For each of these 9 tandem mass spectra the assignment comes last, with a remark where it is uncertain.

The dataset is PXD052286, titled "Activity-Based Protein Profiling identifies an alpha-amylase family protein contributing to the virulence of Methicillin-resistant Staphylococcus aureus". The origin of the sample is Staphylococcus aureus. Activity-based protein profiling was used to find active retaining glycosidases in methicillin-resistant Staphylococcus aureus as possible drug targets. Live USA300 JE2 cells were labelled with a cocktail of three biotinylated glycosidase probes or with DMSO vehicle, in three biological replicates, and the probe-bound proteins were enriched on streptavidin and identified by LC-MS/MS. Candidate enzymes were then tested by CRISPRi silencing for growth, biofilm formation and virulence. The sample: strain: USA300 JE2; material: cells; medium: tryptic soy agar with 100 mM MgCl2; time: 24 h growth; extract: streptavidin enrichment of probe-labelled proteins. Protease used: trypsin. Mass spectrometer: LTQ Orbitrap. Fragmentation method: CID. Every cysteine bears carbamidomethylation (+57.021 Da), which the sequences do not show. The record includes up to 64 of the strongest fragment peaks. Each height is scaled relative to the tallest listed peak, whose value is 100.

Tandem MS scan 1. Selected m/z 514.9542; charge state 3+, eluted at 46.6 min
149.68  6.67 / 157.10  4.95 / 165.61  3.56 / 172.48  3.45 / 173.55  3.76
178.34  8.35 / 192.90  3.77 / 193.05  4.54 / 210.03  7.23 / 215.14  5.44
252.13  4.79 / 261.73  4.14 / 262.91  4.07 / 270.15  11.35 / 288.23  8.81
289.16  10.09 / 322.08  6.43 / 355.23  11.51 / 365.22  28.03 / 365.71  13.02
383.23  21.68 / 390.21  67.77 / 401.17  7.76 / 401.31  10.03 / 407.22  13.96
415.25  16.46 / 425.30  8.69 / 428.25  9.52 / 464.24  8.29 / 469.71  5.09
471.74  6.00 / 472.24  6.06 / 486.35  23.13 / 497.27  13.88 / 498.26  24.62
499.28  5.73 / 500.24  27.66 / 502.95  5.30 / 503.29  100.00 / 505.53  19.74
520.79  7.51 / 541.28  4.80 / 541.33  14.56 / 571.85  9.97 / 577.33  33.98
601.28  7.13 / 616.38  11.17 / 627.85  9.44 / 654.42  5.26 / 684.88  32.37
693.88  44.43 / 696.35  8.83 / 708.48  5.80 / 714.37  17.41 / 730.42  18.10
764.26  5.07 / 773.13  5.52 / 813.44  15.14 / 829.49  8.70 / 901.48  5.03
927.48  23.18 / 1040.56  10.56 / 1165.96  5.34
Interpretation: GVTVDIETPKNITR, probability 90%
Share of listed intensity explained: 30% | Protein: Uncharacterized protein (SAP043A_051, D2JDI9) | Position in protein: 95-108
Fragment ions:
149.68  6.67 unassigned / 157.10  4.95 b2 / 165.61  3.56 unassigned / 172.48  3.45 unassigned / 173.55  3.76 unassigned
178.34  8.35 unassigned / 192.90  3.77 unassigned / 193.05  4.54 unassigned / 210.03  7.23 unassigned / 215.14  5.44 unassigned
252.13  4.79 unassigned / 261.73  4.14 unassigned / 262.91  4.07 unassigned / 270.15  11.35 unassigned / 288.23  8.81 unassigned
289.16  10.09 unassigned / 322.08  6.43 unassigned / 355.23  11.51 unassigned / 365.22  28.03 unassigned / 365.71  13.02 unassigned
383.23  21.68 unassigned / 390.21  67.77 unassigned / 401.17  7.76 unassigned / 401.31  10.03 unassigned / 407.22  13.96 unassigned
415.25  16.46 y7(2+) / 425.30  8.69 unassigned / 428.25  9.52 unassigned / 464.24  8.29 unassigned / 469.71  5.09 unassigned
471.74  6.00 unassigned / 472.24  6.06 b5 / 486.35  23.13 unassigned / 497.27  13.88 unassigned / 498.26  24.62 unassigned
499.28  5.73 unassigned / 500.24  27.66 unassigned / 502.95  5.30 unassigned / 503.29  100.00 y4 / 505.53  19.74 unassigned
520.79  7.51 b10(2+) / 541.28  4.80 unassigned / 541.33  14.56 unassigned / 571.85  9.97 unassigned / 577.33  33.98 unassigned
601.28  7.13 unassigned / 616.38  11.17 unassigned / 627.85  9.44 unassigned / 654.42  5.26 unassigned / 684.88  32.37 b13(2+)
693.88  44.43 y12(2+) / 696.35  8.83 b7-H2O / 708.48  5.80 unassigned / 714.37  17.41 b7 / 730.42  18.10 unassigned
764.26  5.07 unassigned / 773.13  5.52 unassigned / 813.44  15.14 unassigned / 829.49  8.70 y7 / 901.48  5.03 unassigned
927.48  23.18 unassigned / 1040.56  10.56 b10 / 1165.96  5.34 unassigned

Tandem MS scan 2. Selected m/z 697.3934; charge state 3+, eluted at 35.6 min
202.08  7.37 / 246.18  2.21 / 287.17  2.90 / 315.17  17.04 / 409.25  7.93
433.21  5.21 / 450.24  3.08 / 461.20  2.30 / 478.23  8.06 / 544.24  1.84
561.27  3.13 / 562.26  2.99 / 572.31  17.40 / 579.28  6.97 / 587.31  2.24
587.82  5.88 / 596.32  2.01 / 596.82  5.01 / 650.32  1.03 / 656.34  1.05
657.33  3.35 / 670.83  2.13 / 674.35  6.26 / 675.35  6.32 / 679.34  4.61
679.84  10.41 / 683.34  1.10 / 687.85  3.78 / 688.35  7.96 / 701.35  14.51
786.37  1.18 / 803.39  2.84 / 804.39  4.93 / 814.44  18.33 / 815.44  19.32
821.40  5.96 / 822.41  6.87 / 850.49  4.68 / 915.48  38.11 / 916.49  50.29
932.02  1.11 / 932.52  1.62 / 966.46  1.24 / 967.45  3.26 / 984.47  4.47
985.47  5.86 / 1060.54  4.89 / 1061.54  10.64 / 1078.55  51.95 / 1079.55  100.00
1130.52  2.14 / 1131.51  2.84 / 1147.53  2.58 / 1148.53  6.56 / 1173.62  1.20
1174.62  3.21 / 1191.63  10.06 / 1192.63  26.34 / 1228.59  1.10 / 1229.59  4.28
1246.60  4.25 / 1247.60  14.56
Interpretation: LNYPVFVKPANLGSSVGISK, probability 60%; else another sequence or form, probability 40%
Fragment ions:
202.08  7.37 unassigned / 246.18  2.21 unassigned / 287.17  2.90 unassigned / 315.17  17.04 unassigned / 409.25  7.93 unassigned
433.21  5.21 unassigned / 450.24  3.08 unassigned / 461.20  2.30 unassigned / 478.23  8.06 unassigned / 544.24  1.84 unassigned
561.27  3.13 unassigned / 562.26  2.99 unassigned / 572.31  17.40 unassigned / 579.28  6.97 unassigned / 587.31  2.24 b5
587.82  5.88 unassigned / 596.32  2.01 unassigned / 596.82  5.01 unassigned / 650.32  1.03 unassigned / 656.34  1.05 unassigned
657.33  3.35 unassigned / 670.83  2.13 unassigned / 674.35  6.26 unassigned / 675.35  6.32 unassigned / 679.34  4.61 unassigned
679.84  10.41 unassigned / 683.34  1.10 unassigned / 687.85  3.78 unassigned / 688.35  7.96 unassigned / 701.35  14.51 unassigned
786.37  1.18 unassigned / 803.39  2.84 unassigned / 804.39  4.93 unassigned / 814.44  18.33 unassigned / 815.44  19.32 b7-H2O
821.40  5.96 unassigned / 822.41  6.87 unassigned / 850.49  4.68 y17(2+) / 915.48  38.11 unassigned / 916.49  50.29 unassigned
932.02  1.11 y18(2+) / 932.52  1.62 y18(2+) 13C / 966.46  1.24 unassigned / 967.45  3.26 unassigned / 984.47  4.47 unassigned
985.47  5.86 unassigned / 1060.54  4.89 unassigned / 1061.54  10.64 unassigned / 1078.55  51.95 unassigned / 1079.55  100.00 unassigned
1130.52  2.14 unassigned / 1131.51  2.84 unassigned / 1147.53  2.58 unassigned / 1148.53  6.56 unassigned / 1173.62  1.20 unassigned
1174.62  3.21 unassigned / 1191.63  10.06 unassigned / 1192.63  26.34 unassigned / 1228.59  1.10 unassigned / 1229.59  4.28 unassigned
1246.60  4.25 unassigned / 1247.60  14.56 unassigned

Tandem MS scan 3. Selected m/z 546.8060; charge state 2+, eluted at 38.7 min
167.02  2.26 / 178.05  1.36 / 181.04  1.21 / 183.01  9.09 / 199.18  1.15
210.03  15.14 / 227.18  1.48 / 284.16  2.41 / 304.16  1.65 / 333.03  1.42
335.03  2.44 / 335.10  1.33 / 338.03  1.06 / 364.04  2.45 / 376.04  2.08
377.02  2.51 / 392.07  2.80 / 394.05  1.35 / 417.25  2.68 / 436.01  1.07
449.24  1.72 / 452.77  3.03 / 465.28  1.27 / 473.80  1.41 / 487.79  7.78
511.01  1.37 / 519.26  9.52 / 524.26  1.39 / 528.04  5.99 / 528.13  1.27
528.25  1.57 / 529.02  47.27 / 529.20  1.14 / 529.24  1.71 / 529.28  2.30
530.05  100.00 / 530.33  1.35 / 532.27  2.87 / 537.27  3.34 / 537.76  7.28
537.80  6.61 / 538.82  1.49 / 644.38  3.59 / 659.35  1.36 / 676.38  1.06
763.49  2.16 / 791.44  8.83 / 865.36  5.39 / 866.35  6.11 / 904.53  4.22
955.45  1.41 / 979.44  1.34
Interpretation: STIFNLIER, probability 90%
Share of listed intensity explained: 12%
Fragment ions:
167.02  2.26 unassigned / 178.05  1.36 unassigned / 181.04  1.21 unassigned / 183.01  9.09 unassigned / 199.18  1.15 unassigned
210.03  15.14 unassigned / 227.18  1.48 unassigned / 284.16  2.41 b3-H2O / 304.16  1.65 y2 / 333.03  1.42 unassigned
335.03  2.44 unassigned / 335.10  1.33 unassigned / 338.03  1.06 unassigned / 364.04  2.45 unassigned / 376.04  2.08 unassigned
377.02  2.51 unassigned / 392.07  2.80 unassigned / 394.05  1.35 unassigned / 417.25  2.68 y3 / 436.01  1.07 unassigned
449.24  1.72 b4 / 452.77  3.03 y7(2+) / 465.28  1.27 unassigned / 473.80  1.41 unassigned / 487.79  7.78 unassigned
511.01  1.37 unassigned / 519.26  9.52 unassigned / 524.26  1.39 unassigned / 528.04  5.99 unassigned / 528.13  1.27 unassigned
528.25  1.57 unassigned / 529.02  47.27 unassigned / 529.20  1.14 unassigned / 529.24  1.71 unassigned / 529.28  2.30 unassigned
530.05  100.00 unassigned / 530.33  1.35 y4 / 532.27  2.87 unassigned / 537.27  3.34 unassigned / 537.76  7.28 unassigned
537.80  6.61 parent-H2O(2+) / 538.82  1.49 unassigned / 644.38  3.59 y5 / 659.35  1.36 b6-NH3 / 676.38  1.06 unassigned
763.49  2.16 unassigned / 791.44  8.83 y6 / 865.36  5.39 unassigned / 866.35  6.11 unassigned / 904.53  4.22 y7
955.45  1.41 unassigned / 979.44  1.34 unassigned

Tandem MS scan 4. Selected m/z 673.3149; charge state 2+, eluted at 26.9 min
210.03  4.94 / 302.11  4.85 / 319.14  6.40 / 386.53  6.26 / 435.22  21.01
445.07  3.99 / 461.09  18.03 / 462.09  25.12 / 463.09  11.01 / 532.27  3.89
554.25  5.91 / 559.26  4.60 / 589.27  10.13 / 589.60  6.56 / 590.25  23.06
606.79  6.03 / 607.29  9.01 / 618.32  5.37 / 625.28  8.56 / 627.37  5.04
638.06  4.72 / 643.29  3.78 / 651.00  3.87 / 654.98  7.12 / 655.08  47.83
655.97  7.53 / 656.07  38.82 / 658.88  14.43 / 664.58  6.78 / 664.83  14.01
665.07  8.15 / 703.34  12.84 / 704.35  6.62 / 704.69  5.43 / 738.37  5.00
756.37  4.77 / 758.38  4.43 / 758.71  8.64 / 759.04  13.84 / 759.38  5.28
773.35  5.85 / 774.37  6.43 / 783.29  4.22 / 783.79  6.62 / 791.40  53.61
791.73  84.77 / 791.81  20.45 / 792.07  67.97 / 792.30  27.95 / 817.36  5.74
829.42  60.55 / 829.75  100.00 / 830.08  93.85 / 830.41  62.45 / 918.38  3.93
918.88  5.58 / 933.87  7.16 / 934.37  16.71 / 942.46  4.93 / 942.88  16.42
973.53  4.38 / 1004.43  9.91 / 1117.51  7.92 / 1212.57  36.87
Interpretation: EVIDDAINDADR, probability 90%
Share of listed intensity explained: 8%
Fragment ions:
210.03  4.94 unassigned / 302.11  4.85 unassigned / 319.14  6.40 unassigned / 386.53  6.26 unassigned / 435.22  21.01 unassigned
445.07  3.99 unassigned / 461.09  18.03 unassigned / 462.09  25.12 unassigned / 463.09  11.01 unassigned / 532.27  3.89 unassigned
554.25  5.91 b5-H2O / 559.26  4.60 y10(2+) / 589.27  10.13 unassigned / 589.60  6.56 unassigned / 590.25  23.06 y5
606.79  6.03 unassigned / 607.29  9.01 unassigned / 618.32  5.37 unassigned / 625.28  8.56 b6-H2O / 627.37  5.04 unassigned
638.06  4.72 unassigned / 643.29  3.78 b6 / 651.00  3.87 unassigned / 654.98  7.12 unassigned / 655.08  47.83 unassigned
655.97  7.53 unassigned / 656.07  38.82 unassigned / 658.88  14.43 unassigned / 664.58  6.78 unassigned / 664.83  14.01 unassigned
665.07  8.15 unassigned / 703.34  12.84 y6 / 704.35  6.62 unassigned / 704.69  5.43 unassigned / 738.37  5.00 b7-H2O
756.37  4.77 b7 / 758.38  4.43 unassigned / 758.71  8.64 unassigned / 759.04  13.84 unassigned / 759.38  5.28 unassigned
773.35  5.85 unassigned / 774.37  6.43 y7 / 783.29  4.22 unassigned / 783.79  6.62 unassigned / 791.40  53.61 unassigned
791.73  84.77 unassigned / 791.81  20.45 unassigned / 792.07  67.97 unassigned / 792.30  27.95 unassigned / 817.36  5.74 unassigned
829.42  60.55 unassigned / 829.75  100.00 unassigned / 830.08  93.85 unassigned / 830.41  62.45 unassigned / 918.38  3.93 unassigned
918.88  5.58 unassigned / 933.87  7.16 unassigned / 934.37  16.71 unassigned / 942.46  4.93 unassigned / 942.88  16.42 unassigned
973.53  4.38 unassigned / 1004.43  9.91 y9 / 1117.51  7.92 y10 / 1212.57  36.87 unassigned

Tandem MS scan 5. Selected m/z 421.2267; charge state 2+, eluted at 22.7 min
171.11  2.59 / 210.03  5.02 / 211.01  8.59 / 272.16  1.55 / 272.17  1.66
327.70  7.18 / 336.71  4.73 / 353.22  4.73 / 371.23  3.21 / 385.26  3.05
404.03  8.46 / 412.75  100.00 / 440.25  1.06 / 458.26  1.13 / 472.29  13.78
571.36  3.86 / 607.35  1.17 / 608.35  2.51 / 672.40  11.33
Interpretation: YAYSLPK, probability 60%; else another sequence or form, probability 40%
Fragment ions:
171.11  2.59 unassigned / 210.03  5.02 unassigned / 211.01  8.59 unassigned / 272.16  1.55 unassigned / 272.17  1.66 unassigned
327.70  7.18 unassigned / 336.71  4.73 unassigned / 353.22  4.73 unassigned / 371.23  3.21 unassigned / 385.26  3.05 unassigned
404.03  8.46 unassigned / 412.75  100.00 unassigned / 440.25  1.06 unassigned / 458.26  1.13 unassigned / 472.29  13.78 unassigned
571.36  3.86 unassigned / 607.35  1.17 y5 / 608.35  2.51 unassigned / 672.40  11.33 unassigned

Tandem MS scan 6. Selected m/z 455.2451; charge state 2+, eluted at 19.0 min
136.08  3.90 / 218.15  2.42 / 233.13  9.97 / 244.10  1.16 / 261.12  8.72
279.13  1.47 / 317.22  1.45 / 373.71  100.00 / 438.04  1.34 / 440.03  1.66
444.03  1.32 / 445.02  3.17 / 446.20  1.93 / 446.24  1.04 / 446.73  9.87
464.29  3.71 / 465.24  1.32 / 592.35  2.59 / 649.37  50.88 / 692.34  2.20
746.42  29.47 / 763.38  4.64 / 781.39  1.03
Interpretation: YPGQFVAK, probability 99%
Share of listed intensity explained: 95%
Fragment ions:
136.08  3.90 imm. Y / 218.15  2.42 y2 / 233.13  9.97 a2 / 244.10  1.16 unassigned / 261.12  8.72 b2
279.13  1.47 unassigned / 317.22  1.45 y3 / 373.71  100.00 y7(2+) / 438.04  1.34 unassigned / 440.03  1.66 unassigned
444.03  1.32 unassigned / 445.02  3.17 unassigned / 446.20  1.93 b4 / 446.24  1.04 parent-H2O(2+) / 446.73  9.87 parent-NH3(2+)
464.29  3.71 y4 / 465.24  1.32 unassigned / 592.35  2.59 y5 / 649.37  50.88 y6 / 692.34  2.20 b6
746.42  29.47 y7 / 763.38  4.64 b7 / 781.39  1.03 unassigned

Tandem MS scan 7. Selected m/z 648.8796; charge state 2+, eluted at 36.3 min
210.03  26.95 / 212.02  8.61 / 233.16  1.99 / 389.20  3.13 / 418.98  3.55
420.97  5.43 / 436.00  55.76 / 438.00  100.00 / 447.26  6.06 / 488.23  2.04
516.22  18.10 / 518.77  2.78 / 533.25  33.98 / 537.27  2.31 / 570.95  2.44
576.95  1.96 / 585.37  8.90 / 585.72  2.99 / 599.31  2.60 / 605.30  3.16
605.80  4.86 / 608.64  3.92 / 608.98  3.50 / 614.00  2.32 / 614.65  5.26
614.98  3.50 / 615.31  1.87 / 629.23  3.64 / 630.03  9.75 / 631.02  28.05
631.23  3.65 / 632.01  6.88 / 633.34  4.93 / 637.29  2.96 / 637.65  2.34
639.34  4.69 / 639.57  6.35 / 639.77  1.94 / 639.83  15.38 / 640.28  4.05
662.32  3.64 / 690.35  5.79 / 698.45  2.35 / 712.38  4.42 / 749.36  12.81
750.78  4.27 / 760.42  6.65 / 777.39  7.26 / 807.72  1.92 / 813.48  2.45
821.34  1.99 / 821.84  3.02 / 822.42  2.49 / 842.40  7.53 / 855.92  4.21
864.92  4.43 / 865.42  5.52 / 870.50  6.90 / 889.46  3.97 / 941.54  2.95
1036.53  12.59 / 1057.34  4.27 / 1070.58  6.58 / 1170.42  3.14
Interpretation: LIEAGDLPTIVR, probability 90%
Share of listed intensity explained: 7%
Fragment ions:
210.03  26.95 unassigned / 212.02  8.61 unassigned / 233.16  1.99 unassigned / 389.20  3.13 unassigned / 418.98  3.55 unassigned
420.97  5.43 unassigned / 436.00  55.76 unassigned / 438.00  100.00 unassigned / 447.26  6.06 unassigned / 488.23  2.04 unassigned
516.22  18.10 unassigned / 518.77  2.78 unassigned / 533.25  33.98 unassigned / 537.27  2.31 unassigned / 570.95  2.44 unassigned
576.95  1.96 unassigned / 585.37  8.90 y5 / 585.72  2.99 unassigned / 599.31  2.60 b6 / 605.30  3.16 unassigned
605.80  4.86 unassigned / 608.64  3.92 unassigned / 608.98  3.50 unassigned / 614.00  2.32 unassigned / 614.65  5.26 unassigned
614.98  3.50 unassigned / 615.31  1.87 unassigned / 629.23  3.64 unassigned / 630.03  9.75 unassigned / 631.02  28.05 unassigned
631.23  3.65 unassigned / 632.01  6.88 unassigned / 633.34  4.93 unassigned / 637.29  2.96 unassigned / 637.65  2.34 unassigned
639.34  4.69 unassigned / 639.57  6.35 unassigned / 639.77  1.94 unassigned / 639.83  15.38 unassigned / 640.28  4.05 unassigned
662.32  3.64 unassigned / 690.35  5.79 unassigned / 698.45  2.35 y6 / 712.38  4.42 b7 / 749.36  12.81 unassigned
750.78  4.27 unassigned / 760.42  6.65 unassigned / 777.39  7.26 unassigned / 807.72  1.92 unassigned / 813.48  2.45 y7
821.34  1.99 unassigned / 821.84  3.02 unassigned / 822.42  2.49 unassigned / 842.40  7.53 unassigned / 855.92  4.21 unassigned
864.92  4.43 unassigned / 865.42  5.52 unassigned / 870.50  6.90 y8 / 889.46  3.97 unassigned / 941.54  2.95 y9
1036.53  12.59 unassigned / 1057.34  4.27 unassigned / 1070.58  6.58 y10 / 1170.42  3.14 unassigned

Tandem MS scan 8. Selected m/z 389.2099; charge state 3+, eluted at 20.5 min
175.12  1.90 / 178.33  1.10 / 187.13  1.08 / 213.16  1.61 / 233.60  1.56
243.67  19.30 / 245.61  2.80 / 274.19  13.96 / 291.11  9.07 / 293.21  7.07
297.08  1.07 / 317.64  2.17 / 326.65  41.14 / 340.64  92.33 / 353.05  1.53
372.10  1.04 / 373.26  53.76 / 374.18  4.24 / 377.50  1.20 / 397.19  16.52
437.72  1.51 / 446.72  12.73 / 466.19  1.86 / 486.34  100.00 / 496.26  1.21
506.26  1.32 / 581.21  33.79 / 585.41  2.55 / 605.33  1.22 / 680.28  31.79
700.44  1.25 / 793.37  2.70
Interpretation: HAPCDVLVVR, probability 99%
Share of listed intensity explained: 88% | Protein: Putative universal stress protein SAV1710 (SAV1710, Q99TF3) | Position in protein: 134-143
Fragment ions:
175.12  1.90 y1 / 178.33  1.10 unassigned / 187.13  1.08 y3(2+) / 213.16  1.61 int(VL) / 233.60  1.56 b4(2+)
243.67  19.30 y4(2+) / 245.61  2.80 unassigned / 274.19  13.96 y2 / 291.11  9.07 b5(2+) / 293.21  7.07 y5(2+)
297.08  1.07 unassigned / 317.64  2.17 unassigned / 326.65  41.14 unassigned / 340.64  92.33 b6(2+) / 353.05  1.53 unassigned
372.10  1.04 unassigned / 373.26  53.76 y3 / 374.18  4.24 unassigned / 377.50  1.20 unassigned / 397.19  16.52 b7(2+)
437.72  1.51 b8-H2O(2+) / 446.72  12.73 b8(2+) / 466.19  1.86 b4 / 486.34  100.00 y4 / 496.26  1.21 b9(2+)
506.26  1.32 y9-NH3(2+) / 581.21  33.79 b5 / 585.41  2.55 y5 / 605.33  1.22 unassigned / 680.28  31.79 b6
700.44  1.25 y6 / 793.37  2.70 b7

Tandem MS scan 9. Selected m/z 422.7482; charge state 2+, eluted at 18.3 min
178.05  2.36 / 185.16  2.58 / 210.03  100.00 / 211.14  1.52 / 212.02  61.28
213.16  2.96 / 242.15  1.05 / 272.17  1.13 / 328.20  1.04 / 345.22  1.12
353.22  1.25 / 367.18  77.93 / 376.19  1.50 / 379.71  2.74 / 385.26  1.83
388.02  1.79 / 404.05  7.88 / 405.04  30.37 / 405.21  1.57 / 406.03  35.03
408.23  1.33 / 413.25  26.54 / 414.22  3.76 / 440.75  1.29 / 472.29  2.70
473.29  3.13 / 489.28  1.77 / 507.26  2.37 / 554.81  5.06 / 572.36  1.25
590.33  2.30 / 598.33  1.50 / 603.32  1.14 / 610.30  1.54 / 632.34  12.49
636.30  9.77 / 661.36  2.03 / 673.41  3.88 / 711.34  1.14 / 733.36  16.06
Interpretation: LVDTAGIR, probability 90%
Share of listed intensity explained: 5% | Protein: tRNA modification GTPase MnmE (mnmE, Q931E1) | Position in protein: 273-280
Fragment ions:
178.05  2.36 unassigned / 185.16  2.58 a2 / 210.03  100.00 unassigned / 211.14  1.52 unassigned / 212.02  61.28 unassigned
213.16  2.96 b2 / 242.15  1.05 unassigned / 272.17  1.13 unassigned / 328.20  1.04 y3-NH3 / 345.22  1.12 y3
353.22  1.25 unassigned / 367.18  77.93 unassigned / 376.19  1.50 unassigned / 379.71  2.74 unassigned / 385.26  1.83 unassigned
388.02  1.79 unassigned / 404.05  7.88 unassigned / 405.04  30.37 unassigned / 405.21  1.57 unassigned / 406.03  35.03 unassigned
408.23  1.33 unassigned / 413.25  26.54 unassigned / 414.22  3.76 unassigned / 440.75  1.29 unassigned / 472.29  2.70 unassigned
473.29  3.13 unassigned / 489.28  1.77 unassigned / 507.26  2.37 unassigned / 554.81  5.06 unassigned / 572.36  1.25 unassigned
590.33  2.30 unassigned / 598.33  1.50 unassigned / 603.32  1.14 unassigned / 610.30  1.54 unassigned / 632.34  12.49 y6
636.30  9.77 unassigned / 661.36  2.03 unassigned / 673.41  3.88 unassigned / 711.34  1.14 unassigned / 733.36  16.06 unassigned